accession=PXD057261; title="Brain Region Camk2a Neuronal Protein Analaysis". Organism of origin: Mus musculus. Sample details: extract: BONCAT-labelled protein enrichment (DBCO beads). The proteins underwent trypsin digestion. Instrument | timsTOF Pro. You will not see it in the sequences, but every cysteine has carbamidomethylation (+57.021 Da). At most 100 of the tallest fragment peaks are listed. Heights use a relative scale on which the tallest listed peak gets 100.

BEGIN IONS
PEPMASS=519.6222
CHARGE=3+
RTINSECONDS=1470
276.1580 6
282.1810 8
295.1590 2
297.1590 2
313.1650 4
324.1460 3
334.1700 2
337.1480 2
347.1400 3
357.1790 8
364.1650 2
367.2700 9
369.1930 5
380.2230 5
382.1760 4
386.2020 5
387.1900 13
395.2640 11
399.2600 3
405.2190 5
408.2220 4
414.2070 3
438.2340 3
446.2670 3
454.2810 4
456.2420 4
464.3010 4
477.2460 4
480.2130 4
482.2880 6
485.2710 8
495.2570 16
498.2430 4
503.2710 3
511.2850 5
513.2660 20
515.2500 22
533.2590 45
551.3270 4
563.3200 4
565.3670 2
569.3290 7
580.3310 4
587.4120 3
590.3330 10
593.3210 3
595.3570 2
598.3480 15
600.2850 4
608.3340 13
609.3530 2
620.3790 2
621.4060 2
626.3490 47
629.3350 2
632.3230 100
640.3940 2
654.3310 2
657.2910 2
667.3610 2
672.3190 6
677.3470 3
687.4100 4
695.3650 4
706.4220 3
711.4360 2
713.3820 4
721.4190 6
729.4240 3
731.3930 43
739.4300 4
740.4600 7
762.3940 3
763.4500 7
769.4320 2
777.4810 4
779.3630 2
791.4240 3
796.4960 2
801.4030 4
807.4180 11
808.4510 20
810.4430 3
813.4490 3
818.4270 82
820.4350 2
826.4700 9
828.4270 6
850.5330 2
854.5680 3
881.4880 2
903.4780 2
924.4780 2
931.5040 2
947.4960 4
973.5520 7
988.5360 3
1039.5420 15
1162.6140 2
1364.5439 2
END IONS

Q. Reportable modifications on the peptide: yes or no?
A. None to report.

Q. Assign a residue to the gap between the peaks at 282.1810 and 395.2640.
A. Observed 113.0830, residue mass 113.0841, matched to leucine or isoleucine (L/I).

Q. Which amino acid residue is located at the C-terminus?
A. Lysine, written K.

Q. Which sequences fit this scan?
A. PALISSGISVVEQEK (near certain)

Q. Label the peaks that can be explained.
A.
- 276.1580: y(2)
- 282.1810: b(3)
- 357.1790: int. VEQ
- 367.2700: a(4)
- 386.2020: y(3)-18
- 387.1900: y(3)-17
- 395.2640: b(4)
- 399.2600: int. ISVV
- 456.2420: int. VVEQ
- 482.2880: b(5)
- 515.2500: y(4)-18
- 533.2590: y(4)
- 551.3270: b(6)-18
- 569.3290: b(6)
- 608.3340: b(7)-18
- 626.3490: b(7)
- 629.3350: y(12)-18^2+
- 632.3230: y(5)
- 711.4360: a(8)
- 713.3820: y(6)-18
- 721.4190: b(8)-18
- 731.3930: y(6)
- 739.4300: b(8)
- 801.4030: y(7)-17
- 808.4510: b(9)-18
- 818.4270: y(7)
- 826.4700: b(9)
- 931.5040: y(8)
- 988.5360: y(9)
- 1162.6140: y(11)

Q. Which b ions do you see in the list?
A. b3, b4, b5, b6, b7, b8 and b9.